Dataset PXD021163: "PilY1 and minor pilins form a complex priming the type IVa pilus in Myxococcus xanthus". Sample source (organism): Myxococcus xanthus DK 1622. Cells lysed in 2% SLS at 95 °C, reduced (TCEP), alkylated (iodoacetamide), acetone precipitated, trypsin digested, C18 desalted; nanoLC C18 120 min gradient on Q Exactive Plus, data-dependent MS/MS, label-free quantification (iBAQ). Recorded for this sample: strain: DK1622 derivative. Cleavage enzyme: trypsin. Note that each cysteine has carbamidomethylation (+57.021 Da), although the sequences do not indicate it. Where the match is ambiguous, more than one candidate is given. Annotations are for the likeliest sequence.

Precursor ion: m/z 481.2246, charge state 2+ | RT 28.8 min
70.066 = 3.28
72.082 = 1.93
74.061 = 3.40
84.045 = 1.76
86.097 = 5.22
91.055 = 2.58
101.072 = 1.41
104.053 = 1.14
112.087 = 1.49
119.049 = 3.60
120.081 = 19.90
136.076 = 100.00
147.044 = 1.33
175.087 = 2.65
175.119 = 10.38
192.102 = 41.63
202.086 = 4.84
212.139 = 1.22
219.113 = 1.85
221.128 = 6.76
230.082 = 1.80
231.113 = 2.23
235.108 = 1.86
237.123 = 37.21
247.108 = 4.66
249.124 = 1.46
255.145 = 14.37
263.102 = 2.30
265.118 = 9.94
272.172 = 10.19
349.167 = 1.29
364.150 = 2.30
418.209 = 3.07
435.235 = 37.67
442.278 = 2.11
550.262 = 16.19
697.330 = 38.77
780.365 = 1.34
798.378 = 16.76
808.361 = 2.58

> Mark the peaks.
* 175.119 = y1 +R
* 272.172 = y2 +P
* 435.235 = y3 +Y
* 550.262 = y4 +D
* 697.330 = y5 +F
* 349.167 = y5(2+)
* 798.378 = y6 +T
* 265.118 = b2 +YT
* 255.145 = y2-17
* 418.209 = y3-17
* 780.365 = y6-18
* 247.108 = b2-18
* 237.123 = a2
* 221.128 = int(TF-28)
* 231.113 = int(TF-18)
* 235.108 = int(FD-28)
* 249.124 = int(TF)
* 263.102 = int(FD)
* 364.150 = int(TFD)
* 70.066 = imm P
* 74.061 = imm T
* 112.087 = imm R-17
* 120.081 = imm F
* 136.076 = imm Y

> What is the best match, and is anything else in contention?
YTFDYPR (prob. 0.99)

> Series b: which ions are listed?
b2.